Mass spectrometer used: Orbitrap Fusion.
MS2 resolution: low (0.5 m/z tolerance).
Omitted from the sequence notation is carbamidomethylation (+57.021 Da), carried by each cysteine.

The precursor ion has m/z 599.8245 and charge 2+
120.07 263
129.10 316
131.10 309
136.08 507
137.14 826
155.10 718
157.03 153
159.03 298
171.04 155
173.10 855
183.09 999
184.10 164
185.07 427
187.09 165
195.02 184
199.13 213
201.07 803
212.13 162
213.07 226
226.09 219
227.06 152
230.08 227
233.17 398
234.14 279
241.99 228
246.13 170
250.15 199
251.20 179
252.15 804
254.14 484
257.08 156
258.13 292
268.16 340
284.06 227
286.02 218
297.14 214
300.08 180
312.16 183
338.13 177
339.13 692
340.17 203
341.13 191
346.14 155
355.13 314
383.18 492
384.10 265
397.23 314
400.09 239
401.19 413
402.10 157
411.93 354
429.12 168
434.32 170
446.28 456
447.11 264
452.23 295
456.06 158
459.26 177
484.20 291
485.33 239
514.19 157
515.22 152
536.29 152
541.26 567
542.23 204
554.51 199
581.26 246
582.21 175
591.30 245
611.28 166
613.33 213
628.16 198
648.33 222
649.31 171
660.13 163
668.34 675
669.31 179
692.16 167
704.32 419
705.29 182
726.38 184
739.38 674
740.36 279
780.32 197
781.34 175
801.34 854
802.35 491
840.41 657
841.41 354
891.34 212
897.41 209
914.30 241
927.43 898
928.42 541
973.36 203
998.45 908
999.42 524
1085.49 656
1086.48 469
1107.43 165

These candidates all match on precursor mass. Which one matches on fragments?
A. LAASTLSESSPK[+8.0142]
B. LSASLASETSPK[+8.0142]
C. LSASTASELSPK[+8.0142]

The answer is C.

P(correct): 0.99
Peak annotations: y1-H2O 137.14, y1 155.10, a2 173.10, b2-H2O 183.09, b2 201.07, y2 252.15, b3-H2O 254.14, y3 339.13, y4 452.23, y5 581.26, y6 668.34, y6 M+1 669.31, y7 739.38, y7 M+1 740.36, y8 840.41, y8 M+1 841.41, y9 927.43, y9 M+1 928.42, y10 998.45, y10 M+1 999.42, y11 1085.49, y11 M+1 1086.48